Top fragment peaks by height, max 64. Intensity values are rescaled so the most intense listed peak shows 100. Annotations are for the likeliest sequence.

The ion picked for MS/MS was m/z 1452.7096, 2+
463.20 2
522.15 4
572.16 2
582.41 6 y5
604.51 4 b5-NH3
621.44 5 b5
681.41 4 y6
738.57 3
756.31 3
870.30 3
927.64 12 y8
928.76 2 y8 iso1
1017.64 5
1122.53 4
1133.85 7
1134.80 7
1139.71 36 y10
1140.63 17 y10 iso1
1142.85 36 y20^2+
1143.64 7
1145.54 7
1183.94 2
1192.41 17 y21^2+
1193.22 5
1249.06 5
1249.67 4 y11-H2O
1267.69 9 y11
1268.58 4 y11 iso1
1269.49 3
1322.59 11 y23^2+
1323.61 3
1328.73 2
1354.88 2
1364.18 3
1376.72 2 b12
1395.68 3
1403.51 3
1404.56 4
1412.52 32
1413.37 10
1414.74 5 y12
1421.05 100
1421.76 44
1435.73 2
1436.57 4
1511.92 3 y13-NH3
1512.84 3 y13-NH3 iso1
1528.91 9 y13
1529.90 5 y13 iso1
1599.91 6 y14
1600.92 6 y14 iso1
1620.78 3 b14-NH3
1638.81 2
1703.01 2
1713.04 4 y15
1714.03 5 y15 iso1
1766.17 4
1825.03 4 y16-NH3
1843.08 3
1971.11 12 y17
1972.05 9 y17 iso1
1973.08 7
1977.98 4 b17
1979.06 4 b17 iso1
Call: NM(+15.99)FIVPTDEELANFKPDFVVYNASK (confidence 99%)
Modifications: oxidation on M2; Calculated mass: 2903.4051 Da; Mass error: -0.2 ppm; Cleavages seen: 13 of 24; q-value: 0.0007; From protein: Phosphoenolpyruvate carboxykinase (ATP) (pckA, A0A1M6AEM9); Position in protein: 143-167; Measured neutral mass: 2903.405 Da

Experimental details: Recorded for this sample: medium: YCFA medium. The sample was digested using trypsin. Fragmentation mode: CID. Fragment m/z values are accurate only to about 0.5.